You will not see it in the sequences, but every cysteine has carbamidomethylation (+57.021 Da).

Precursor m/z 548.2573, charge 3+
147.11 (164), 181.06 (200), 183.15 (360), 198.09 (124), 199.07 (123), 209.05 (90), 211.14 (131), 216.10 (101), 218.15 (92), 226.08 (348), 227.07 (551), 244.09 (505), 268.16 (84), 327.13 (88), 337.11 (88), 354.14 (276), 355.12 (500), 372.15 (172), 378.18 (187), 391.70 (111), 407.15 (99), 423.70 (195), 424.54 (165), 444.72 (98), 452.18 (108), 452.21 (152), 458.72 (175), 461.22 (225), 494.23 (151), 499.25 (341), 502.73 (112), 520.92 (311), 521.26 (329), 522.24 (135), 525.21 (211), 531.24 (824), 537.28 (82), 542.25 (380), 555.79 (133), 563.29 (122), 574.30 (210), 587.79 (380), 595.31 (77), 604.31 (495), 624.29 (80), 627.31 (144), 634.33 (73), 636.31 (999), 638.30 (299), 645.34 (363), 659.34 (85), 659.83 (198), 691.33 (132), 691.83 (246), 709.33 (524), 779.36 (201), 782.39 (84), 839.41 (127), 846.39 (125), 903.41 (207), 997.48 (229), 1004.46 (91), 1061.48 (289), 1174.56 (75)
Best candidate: QDQPLGTGHAIM[Oxidation]CAK
Match confidence: 99%
Modified residues: oxidation on M12
Theoretical neutral mass: 1641.7603 Da
Precursor mass error: -6.2 ppm
Share of listed intensity explained: 86%
Backbone bonds with an ion: 13 of 14
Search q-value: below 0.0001
Observed mass: 1641.750 Da
Assignments: y1 = 147.11, y2 = 218.15, y3 = 378.18, y4 = 525.21, y5 = 638.30, y6 = 709.33, y7 = 846.39, y7²⁺ = 423.70, y8 = 903.41, y8²⁺ = 452.21, y9 = 1004.46, y9²⁺ = 502.73, y10 = 1061.48, y10²⁺ = 531.24, y11 = 1174.56, y11²⁺ = 587.79, y12²⁺ = 636.31, y12³⁺ = 424.54, b2 = 244.09, b3 = 372.15, y4-CH4SO = 461.22, y5-CH4SO = 574.30, y6-CH4SO = 645.34, y7-CH4SO = 782.39, y7-CH4SO²⁺ = 391.70, y8-CH4SO = 839.41, y10-CH4SO = 997.48, y10-CH4SO²⁺ = 499.25, y10-H2O²⁺ = 522.24, y11-CH4SO²⁺ = 555.79, y12-CH4SO²⁺ = 604.31, y12-H2O²⁺ = 627.31, y13-H2O²⁺ = 691.33, y13-NH3²⁺ = 691.83, b2-H2O = 226.08, b2-NH3 = 227.07, b3-H2O = 354.14, b3-NH3 = 355.12, b4-NH3 = 452.18, b8-H2O = 779.36, b9-H2O²⁺ = 458.72, b10-H2O²⁺ = 494.23, b12-H2O²⁺ = 624.29, a2 = 216.10, precursor-H2O³⁺ = 542.25, PL-CO internal = 183.15, PL internal = 211.14, PLG internal = 268.16, PLGTGH internal = 563.29

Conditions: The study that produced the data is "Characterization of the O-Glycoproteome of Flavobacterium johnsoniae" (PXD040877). The sample is from Flavobacterium johnsoniae UW101. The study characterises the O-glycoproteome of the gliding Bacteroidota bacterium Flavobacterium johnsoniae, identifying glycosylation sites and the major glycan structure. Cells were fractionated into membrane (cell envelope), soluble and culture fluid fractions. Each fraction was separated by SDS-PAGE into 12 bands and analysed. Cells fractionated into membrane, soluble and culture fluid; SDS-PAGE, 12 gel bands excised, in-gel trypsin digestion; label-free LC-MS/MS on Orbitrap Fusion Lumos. Sample details: strain: UW101; material: soluble fraction; extract: SDS-PAGE gel bands, trypsin digest. Proteolysis: trypsin. Instrument: Orbitrap Fusion Lumos.